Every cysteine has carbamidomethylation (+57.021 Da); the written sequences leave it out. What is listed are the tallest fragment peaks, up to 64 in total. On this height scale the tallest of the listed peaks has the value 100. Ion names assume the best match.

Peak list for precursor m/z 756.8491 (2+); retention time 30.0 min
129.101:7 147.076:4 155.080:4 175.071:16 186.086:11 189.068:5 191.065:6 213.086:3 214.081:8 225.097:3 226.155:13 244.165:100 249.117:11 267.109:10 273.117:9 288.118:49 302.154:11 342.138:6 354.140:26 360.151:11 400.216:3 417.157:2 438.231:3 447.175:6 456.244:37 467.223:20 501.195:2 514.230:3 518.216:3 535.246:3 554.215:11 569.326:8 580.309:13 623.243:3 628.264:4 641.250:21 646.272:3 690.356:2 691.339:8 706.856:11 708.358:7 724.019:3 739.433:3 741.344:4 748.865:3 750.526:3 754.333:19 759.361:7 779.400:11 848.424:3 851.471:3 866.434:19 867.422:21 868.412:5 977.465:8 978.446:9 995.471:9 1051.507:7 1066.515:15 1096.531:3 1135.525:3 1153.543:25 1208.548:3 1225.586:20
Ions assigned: 191.065 is y2 +GD; 288.118 is y3 +P; 417.157 is y4 +E; 554.215 is y5 +H; 641.250 is y6 +S; 754.333 is y7 +L; 867.422 is y8 +L; 995.471 is y9 +Q; 1066.515 is y10 +A; 1153.543 is y11 +S; 175.071 is b2 +SS; 360.151 is b4 +GQ; 447.175 is b5 +S; 518.216 is b6 +A; 646.272 is b7 +Q; 759.361 is b8 +L; 1096.531 is b11 +LSH; 1225.586 is b12 +E; 623.243 is y6-18; 977.465 is y9-18; 978.446 is y9-17; 1135.525 is y11-18; 214.081 is b3-18; 342.138 is b4-18; 501.195 is b6-17; 628.264 is b7-18; 741.344 is b8-18; 1208.548 is b12-17; 147.076 is a2; 155.080 is PG internal; 186.086 is GQ internal; 225.097 is SH internal; 267.109 is HE internal; 273.117 is SGQ internal; 354.140 is SHE internal; 400.216 is SAQL internal; 467.223 is LSHE internal
Possible identities:
1. SSGQSAQLLSHEPGD: near certain, 99%
Modifications: none; Chemical formula: C61H97N19O26; Calculated monoisotopic mass: 1511.6852 Da; Error: -1.0 ppm; Share of listed intensity explained: 56%; Source protein: Nuclear pore complex protein Nup93 (NUP93, Q8N1F7); Precursor neutral mass: 1511.684 Da; Order taken from the database: G3-Q4, G14-D15

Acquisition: Source species: Homo sapiens. Fragmentation = HCD.